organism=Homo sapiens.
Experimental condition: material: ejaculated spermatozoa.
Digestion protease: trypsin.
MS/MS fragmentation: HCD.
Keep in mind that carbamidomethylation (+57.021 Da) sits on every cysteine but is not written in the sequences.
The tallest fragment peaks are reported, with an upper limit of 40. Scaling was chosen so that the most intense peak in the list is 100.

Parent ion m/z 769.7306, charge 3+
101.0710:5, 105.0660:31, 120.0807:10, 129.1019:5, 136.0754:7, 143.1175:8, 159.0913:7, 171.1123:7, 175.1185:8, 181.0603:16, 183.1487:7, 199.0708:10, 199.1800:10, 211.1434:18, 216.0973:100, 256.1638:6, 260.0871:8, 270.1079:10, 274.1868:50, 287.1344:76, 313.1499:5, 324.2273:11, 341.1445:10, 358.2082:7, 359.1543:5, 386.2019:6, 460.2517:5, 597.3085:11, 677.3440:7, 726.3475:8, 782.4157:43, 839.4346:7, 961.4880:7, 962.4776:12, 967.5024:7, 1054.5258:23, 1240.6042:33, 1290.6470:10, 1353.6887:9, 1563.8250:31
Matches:
#1 SQAVGDSVPLIWSQLEHADVR | very high, 99%
Molecular formula: C101H159N29O33 | Precursor mass error: +1.9 ppm | Bonds covered: 14 of 20 | Source protein: Golgi-associated RAB2 interactor protein 5B (GARIN5B, Q8N5Q1) | Protein positions: 226-246
Ion assignments: immonium Q (101.0710) | internal AV-CO (143.1175) | immonium W (159.0913) | internal AV (171.1123) | y(1) (175.1185) | internal PL-CO (183.1487) | b(2)-NH3 (199.0708) | internal PL (211.1434) | b(2) (216.0973) | internal GDS (260.0871) | b(3)-NH3 (270.1079) | y(2) (274.1868) | b(3) (287.1344) | internal PLI (324.2273) | a(4) (358.2082) | internal VGDS (359.1543) | b(4) (386.2019) | y(4) (460.2517) | y(5) (597.3085) | y(11)++ (677.3440) | y(6) (726.3475) | y(13)++ (782.4157) | y(7) (839.4346) | y(17)++ (961.4880) | y(8) (967.5024) | y(9) (1054.5258) | y(10) (1240.6042) | y(11) (1353.6887) | y(13) (1563.8250)